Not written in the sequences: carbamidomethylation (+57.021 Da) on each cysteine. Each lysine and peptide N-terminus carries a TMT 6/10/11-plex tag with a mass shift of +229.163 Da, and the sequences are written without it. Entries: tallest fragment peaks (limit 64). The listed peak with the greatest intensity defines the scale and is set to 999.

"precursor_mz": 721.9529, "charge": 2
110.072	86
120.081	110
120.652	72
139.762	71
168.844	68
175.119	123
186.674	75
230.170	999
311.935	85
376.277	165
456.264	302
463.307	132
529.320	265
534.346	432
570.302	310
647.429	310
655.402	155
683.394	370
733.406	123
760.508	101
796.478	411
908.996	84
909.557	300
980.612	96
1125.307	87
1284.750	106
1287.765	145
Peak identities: 376.28 = y1, 463.31 = y2, 534.35 = y3, 647.43 = y4, 760.51 = y5, 456.26 = b2, 570.30 = b3, 683.39 = b4, 796.48 = b5, 909.56 = b6, 980.61 = b7, 655.40 = a4, 230.17 = tag ion
Matches:
1. PENLLLASK (prob. 0.99)
PTMs: only the fixed ones; Bonds covered: 7 of 8; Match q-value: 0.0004

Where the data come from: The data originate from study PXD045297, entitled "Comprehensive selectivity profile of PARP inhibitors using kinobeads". Origin (species): Homo sapiens. The sample: material: lysate mix of HEK293, K-562, HepG2 cells and placenta; method: kinobeads pull-down, TMT labelled. The enzyme used for digestion was trypsin.